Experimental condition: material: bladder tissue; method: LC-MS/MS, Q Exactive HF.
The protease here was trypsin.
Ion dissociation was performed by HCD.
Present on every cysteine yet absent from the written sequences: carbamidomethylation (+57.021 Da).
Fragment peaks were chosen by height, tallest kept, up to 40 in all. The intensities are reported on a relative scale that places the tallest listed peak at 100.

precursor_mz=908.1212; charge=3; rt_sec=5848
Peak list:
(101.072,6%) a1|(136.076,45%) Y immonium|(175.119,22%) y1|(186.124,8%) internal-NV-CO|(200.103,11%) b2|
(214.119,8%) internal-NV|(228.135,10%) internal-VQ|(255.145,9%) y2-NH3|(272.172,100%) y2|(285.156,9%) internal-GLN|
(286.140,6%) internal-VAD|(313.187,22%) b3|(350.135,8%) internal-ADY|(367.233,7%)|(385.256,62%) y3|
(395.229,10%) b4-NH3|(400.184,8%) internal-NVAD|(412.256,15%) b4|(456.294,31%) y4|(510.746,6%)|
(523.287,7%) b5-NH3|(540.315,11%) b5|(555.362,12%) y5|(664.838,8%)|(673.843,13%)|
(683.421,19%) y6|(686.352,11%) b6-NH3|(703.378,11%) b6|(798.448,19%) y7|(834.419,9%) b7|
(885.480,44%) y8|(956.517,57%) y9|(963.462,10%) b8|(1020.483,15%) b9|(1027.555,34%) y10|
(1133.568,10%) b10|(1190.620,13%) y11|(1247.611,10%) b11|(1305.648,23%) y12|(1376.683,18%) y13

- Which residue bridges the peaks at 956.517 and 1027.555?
  Gap of 71.038 observed, consistent with residue mass 71.037 for alanine (A).

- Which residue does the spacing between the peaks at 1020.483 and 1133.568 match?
  It works out to 113.085, which fits leucine or isoleucine (L/I) (residue mass 113.084).

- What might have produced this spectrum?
  QALVQYMEGLNVADYAASDQVALPR - 0.99